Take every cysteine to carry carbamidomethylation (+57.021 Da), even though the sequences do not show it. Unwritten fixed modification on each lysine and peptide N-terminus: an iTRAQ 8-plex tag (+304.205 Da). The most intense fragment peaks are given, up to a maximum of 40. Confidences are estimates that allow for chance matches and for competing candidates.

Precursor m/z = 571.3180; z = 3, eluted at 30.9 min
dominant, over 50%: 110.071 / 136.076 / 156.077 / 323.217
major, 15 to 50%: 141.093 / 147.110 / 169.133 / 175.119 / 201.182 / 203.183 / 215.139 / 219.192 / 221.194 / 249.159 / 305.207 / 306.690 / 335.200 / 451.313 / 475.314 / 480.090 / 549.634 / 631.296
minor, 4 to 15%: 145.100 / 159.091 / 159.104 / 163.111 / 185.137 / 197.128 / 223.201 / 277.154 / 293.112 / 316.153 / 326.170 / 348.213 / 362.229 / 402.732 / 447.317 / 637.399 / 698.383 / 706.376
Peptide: GIHGYQDWK
Confidence: 0.99
Chemical formula: C65[13C]14H118N20[15N]2O20
Organism: Penaeus vannamei
Termini: one end was not made by the enzyme
Stretches of unproven order: Y5-D7
Assigned peaks: immonium H = 110.071; immonium Y = 136.076; y1 = 451.313; b4++ = 335.200; b2 = 475.314; b3++ = 306.690; b1 = 362.229; y2 = 637.399; immonium W = 159.091; a2 = 447.317

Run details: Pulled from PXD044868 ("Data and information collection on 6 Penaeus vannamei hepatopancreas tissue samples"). The sample comes from Penaeus vannamei. Recorded for this sample: material: hepatopancreas; treatment: white spot syndrome virus infection; time: 12 h post infection. Digest: trypsin. Note that the instrument was Q Exactive HF.